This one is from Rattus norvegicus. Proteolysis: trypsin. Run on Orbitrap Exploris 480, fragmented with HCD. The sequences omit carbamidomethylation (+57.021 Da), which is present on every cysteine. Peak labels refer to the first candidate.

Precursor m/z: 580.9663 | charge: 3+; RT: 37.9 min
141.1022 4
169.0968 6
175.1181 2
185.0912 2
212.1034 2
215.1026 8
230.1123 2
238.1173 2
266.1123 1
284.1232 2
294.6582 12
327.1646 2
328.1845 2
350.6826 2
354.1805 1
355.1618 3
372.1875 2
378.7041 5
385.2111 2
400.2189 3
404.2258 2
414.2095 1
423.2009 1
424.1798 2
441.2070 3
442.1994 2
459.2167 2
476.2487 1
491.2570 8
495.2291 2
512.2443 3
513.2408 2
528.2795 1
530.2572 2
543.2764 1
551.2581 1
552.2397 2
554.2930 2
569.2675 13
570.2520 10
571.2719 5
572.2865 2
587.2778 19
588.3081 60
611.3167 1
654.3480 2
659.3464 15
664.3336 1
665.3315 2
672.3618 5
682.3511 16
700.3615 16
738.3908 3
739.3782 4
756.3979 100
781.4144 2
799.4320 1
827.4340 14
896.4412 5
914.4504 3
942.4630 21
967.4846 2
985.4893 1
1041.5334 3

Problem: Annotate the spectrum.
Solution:
mz,ion
141.1022,internal AP-CO
169.0968,internal AP
175.1181,y_1
185.0912,internal PS
212.1034,b_2-H2O
215.1026,internal VD
230.1123,b_2
284.1232,b_3-NH3
294.6582,y_6²⁺
327.1646,internal APSA
328.1845,internal LVD
354.1805,b_4-H2O
355.1618,b_4-NH3
372.1875,b_4
378.7041,y_8²⁺
404.2258,y_4
441.2070,b_5-H2O
442.1994,b_5-NH3
459.2167,b_5
491.2570,y_5
512.2443,b_6-H2O
530.2572,b_6
569.2675,b_7-H2O
570.2520,b_7-NH3
587.2778,b_7
588.3081,y_6
659.3464,y_7
672.3618,a_8
682.3511,b_8-H2O
700.3615,b_8
738.3908,y_8-H2O
739.3782,y_8-NH3
756.3979,y_8
781.4144,b_9-H2O
799.4320,b_9
827.4340,y_9
896.4412,b_10-H2O
914.4504,b_10
942.4630,y_10
967.4846,b_11-H2O
985.4893,b_11
1041.5334,y_11

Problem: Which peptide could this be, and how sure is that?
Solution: QTAASAGLVDAPAPSAASR, very high